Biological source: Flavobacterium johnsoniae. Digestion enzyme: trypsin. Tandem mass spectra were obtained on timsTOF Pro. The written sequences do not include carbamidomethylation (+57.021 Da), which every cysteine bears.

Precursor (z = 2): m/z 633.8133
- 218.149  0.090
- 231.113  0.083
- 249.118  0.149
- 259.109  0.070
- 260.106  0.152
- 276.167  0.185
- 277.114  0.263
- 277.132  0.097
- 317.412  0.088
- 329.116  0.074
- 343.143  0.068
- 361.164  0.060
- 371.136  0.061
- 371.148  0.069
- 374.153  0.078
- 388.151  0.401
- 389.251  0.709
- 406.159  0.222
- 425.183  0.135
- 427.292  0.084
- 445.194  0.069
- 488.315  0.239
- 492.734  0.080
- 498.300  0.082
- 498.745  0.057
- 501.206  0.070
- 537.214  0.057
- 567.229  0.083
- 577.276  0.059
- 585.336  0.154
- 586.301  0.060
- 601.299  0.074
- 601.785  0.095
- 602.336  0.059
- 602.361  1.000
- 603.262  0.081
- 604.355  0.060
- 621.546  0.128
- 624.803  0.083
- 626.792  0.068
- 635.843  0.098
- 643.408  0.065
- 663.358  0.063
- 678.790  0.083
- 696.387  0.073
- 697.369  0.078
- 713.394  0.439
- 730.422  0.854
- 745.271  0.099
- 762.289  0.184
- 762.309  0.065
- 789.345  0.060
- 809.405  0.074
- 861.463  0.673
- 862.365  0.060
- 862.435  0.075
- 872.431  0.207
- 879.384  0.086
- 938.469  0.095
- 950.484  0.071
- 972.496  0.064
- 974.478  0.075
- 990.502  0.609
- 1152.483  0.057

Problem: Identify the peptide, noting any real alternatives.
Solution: {"EFEMQNVITR": "confident"}

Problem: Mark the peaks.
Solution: a2 at 249.118 | b2-H2O at 259.109 | internal MQ at 260.106 | y2 at 276.167 | b2 at 277.114 | b3-H2O at 388.151 | y3 at 389.251 | b3 at 406.159 | y4 at 488.315 | y5-NH3 at 585.336 | y5 at 602.361 | prec-H2O^2+ at 624.803 | y6-NH3 at 713.394 | y6 at 730.422 | b6-NH3 at 762.289 | y7 at 861.463 | y8-H2O at 972.496 | y8 at 990.502